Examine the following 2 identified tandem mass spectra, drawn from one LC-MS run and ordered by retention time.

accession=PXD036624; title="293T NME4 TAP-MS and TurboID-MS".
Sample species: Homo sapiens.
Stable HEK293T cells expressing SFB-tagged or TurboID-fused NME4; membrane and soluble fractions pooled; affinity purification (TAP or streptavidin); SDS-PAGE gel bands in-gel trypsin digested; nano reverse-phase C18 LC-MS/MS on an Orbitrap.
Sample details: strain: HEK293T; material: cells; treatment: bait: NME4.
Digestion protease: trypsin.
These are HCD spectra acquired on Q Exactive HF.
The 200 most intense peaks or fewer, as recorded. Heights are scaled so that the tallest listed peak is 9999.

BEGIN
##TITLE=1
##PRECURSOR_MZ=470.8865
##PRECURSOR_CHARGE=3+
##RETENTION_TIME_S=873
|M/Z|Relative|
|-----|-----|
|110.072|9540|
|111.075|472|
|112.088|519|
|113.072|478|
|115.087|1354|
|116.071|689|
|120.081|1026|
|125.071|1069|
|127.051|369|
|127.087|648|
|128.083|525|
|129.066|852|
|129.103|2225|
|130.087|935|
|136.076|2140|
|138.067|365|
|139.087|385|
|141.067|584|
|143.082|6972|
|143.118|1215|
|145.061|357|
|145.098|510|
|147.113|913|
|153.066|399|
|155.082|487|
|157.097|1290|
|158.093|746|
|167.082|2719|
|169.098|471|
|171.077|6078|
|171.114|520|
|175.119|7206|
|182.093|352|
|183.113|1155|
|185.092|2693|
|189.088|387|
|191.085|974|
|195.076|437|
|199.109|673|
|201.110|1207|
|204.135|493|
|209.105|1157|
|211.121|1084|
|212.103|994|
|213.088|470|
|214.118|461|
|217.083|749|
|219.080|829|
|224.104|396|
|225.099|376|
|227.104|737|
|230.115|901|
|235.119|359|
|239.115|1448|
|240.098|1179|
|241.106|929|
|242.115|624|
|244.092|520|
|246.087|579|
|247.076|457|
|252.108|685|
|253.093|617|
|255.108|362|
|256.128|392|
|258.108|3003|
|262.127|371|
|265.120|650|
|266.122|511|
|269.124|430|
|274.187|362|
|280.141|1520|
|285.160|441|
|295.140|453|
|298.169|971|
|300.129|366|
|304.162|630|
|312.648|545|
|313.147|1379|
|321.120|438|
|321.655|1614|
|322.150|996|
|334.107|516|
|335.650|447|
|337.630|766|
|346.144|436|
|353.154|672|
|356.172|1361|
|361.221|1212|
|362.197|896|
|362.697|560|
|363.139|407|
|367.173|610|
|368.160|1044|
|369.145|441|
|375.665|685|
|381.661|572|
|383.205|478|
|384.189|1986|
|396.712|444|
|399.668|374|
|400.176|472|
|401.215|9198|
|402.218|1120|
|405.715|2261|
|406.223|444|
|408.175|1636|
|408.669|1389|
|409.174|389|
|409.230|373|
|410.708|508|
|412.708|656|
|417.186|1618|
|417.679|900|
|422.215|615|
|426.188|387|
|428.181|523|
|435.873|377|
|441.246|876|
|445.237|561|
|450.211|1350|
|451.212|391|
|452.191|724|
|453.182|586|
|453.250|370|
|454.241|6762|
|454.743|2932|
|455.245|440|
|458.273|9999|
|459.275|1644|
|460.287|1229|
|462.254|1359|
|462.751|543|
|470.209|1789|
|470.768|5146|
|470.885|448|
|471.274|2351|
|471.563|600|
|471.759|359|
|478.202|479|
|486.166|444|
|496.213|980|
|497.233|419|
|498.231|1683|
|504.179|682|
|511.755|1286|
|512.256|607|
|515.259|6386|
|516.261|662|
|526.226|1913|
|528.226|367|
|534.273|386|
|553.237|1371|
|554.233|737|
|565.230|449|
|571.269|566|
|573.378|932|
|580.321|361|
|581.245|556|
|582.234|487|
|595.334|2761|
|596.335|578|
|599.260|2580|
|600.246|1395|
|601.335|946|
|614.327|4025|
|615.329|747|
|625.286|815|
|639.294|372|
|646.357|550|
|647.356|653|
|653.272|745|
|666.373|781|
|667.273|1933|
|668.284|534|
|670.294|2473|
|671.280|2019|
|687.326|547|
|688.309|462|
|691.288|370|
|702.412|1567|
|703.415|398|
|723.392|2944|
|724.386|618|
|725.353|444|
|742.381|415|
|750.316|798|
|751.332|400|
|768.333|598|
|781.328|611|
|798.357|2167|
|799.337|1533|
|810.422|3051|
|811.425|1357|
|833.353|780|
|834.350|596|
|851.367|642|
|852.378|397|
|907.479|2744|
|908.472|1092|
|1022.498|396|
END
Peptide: (+26.02)-SGSMDPSGAHPSVR, probability 85%
Calculated mass: 1409.6358 Da | Protein's organism: Homo sapiens | Precursor neutral mass: 1409.638 Da | Residues whose order the peaks leave open: S1-G2
Peak annotations: immonium H = 110.07; immonium H M+1 = 111.08; immonium R-NH3 = 112.09; int. GS-H2O = 127.05; int. GA = 129.07; a2 = 143.08; int. GS = 145.06; b2-H2O = 153.07; int. PS-CO = 157.10; y1-NH3 = 158.09; int. PS-H2O = 167.08; b2 = 171.08; y1 = 175.12; int. PS = 185.09; int. SM-CO = 191.09; int. AH = 209.11; int. DP = 213.09; int. SM = 219.08; int. PSG-H2O = 224.10; a3 = 230.12; int. HP = 235.12; b3-H2O = 240.10; int. PSG = 242.12; int. MD = 247.08; b3 = 258.11; y2 = 274.19; y5(2+) = 298.17; int. HPS = 322.15; int. SMD = 334.11; int. SGAH = 353.15; y3 = 361.22; y7(2+) = 362.20; y7(2+) M+1 = 362.70; y8-H2O(2+) = 396.71; y8(2+) = 405.72; y4-NH3 = 441.25; y9-H2O(2+) = 445.24; int. PSGAH = 450.21; int. PSGAH M+1 = 451.21; y9(2+) = 454.24; y9(2+) M+1 = 454.74; y9(2+) M+2 = 455.25; y4 = 458.27; y4 M+1 = 459.28; p(3+) = 470.89; b5-H2O = 486.17; b5 = 504.18; y10(2+) = 511.76; y10(2+) M+1 = 512.26; y5 = 595.33; y5 M+1 = 596.34; y6 = 666.37; y7 = 723.39; y8 = 810.42; y8 M+1 = 811.43; y9 = 907.48; y10 = 1022.50

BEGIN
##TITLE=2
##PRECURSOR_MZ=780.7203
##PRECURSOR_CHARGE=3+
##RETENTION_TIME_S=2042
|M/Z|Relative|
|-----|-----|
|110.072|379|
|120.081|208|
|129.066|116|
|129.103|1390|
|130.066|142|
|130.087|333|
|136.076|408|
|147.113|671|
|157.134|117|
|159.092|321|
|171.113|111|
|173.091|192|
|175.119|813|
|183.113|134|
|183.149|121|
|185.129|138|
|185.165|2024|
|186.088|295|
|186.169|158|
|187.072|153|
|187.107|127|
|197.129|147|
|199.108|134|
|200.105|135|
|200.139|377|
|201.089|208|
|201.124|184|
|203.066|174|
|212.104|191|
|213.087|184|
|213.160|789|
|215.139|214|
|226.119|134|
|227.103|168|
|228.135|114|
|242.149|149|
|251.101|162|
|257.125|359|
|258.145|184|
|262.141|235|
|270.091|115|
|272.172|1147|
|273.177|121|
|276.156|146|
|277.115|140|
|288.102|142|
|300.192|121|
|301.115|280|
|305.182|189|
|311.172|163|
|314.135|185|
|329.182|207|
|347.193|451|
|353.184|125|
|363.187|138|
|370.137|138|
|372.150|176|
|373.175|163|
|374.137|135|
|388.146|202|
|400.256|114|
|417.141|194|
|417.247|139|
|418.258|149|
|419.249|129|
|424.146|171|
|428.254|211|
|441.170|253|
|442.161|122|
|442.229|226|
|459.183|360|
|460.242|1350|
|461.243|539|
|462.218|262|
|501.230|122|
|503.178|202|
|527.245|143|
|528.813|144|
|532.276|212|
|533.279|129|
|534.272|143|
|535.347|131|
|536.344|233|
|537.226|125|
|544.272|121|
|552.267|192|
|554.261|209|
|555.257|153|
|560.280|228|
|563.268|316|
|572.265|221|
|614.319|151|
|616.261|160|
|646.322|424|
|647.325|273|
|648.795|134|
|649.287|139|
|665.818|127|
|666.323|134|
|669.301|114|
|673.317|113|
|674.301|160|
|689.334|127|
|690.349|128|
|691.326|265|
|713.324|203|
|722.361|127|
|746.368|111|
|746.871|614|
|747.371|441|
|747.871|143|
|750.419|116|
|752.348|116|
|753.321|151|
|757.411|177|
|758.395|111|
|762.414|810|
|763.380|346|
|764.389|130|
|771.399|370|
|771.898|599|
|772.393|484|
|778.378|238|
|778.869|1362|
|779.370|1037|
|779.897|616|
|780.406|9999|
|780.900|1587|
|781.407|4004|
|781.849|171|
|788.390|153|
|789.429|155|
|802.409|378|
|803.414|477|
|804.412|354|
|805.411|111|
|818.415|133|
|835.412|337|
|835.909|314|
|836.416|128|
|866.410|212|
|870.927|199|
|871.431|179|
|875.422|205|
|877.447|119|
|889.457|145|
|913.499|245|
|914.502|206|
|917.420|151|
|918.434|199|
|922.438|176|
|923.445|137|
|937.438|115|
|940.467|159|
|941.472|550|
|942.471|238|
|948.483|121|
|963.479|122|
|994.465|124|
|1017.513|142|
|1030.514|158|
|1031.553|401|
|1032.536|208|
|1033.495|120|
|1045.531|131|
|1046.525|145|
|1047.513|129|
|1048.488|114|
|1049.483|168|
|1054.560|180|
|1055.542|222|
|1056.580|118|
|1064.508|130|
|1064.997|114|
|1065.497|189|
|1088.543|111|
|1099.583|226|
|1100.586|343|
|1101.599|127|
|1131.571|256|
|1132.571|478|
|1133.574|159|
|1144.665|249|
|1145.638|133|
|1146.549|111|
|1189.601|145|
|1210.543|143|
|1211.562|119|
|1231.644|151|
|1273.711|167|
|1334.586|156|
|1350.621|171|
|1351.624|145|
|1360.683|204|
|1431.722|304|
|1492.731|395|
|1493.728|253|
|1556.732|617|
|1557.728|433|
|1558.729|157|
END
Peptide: LVSDGQALPEM(+15.99)EIHLQTN(+0.98)AEK, probability 99%
Chemical formula: C99H162N26O37S | Calculated mass: 2339.1315 Da | Protein's organism: Homo sapiens | Precursor neutral mass: 2339.139 Da | Residues whose order the peaks leave open: L1-V2, G5-Q6, P9-E10, M11-E12, H14-L15
Peak annotations: immonium H = 110.07; y1-H2O = 129.10; y1-NH3 = 130.09; y1 = 147.11; a2 = 185.17; a2 M+1 = 186.17; b2 = 213.16; int. GQA = 257.13; y2-H2O = 258.15; y2 = 276.16; b3 = 300.19; int. DGQ = 301.12; y3-H2O = 329.18; y3 = 347.19; int. DGQA = 372.15; int. PEM(+15.99) = 374.14; int. SDGQ = 388.15; y4 = 462.22; int. PEM(+15.99)E = 503.18; y5 = 563.27; y11(2+) = 665.82; y11(2+) M+1 = 666.32; y6-H2O = 673.32; y6-NH3 = 674.30; y6 = 691.33; y13-CH4SO(2+) = 746.87; y13-CH4SO(2+) M+1 = 747.37; y13-CH4SO(2+) M+2 = 747.87; int. PEM(+15.99)EIH = 753.32; y13(2+) = 778.87; y13(2+) M+1 = 779.37; y14-CH4SO(2+) = 803.41; y14(2+) = 835.41; y14(2+) M+1 = 835.91; y14(2+) M+2 = 836.42; y15(2+) = 870.93; y15(2+) M+1 = 871.43; y8 = 941.47; y8 M+1 = 942.47; y17(2+) = 963.48; y9 = 1054.56; y19(2+) = 1064.51; y13-CH4SO = 1492.73; y13-CH4SO M+1 = 1493.73; y13 = 1556.73; y13 M+1 = 1557.73; y13 M+2 = 1558.73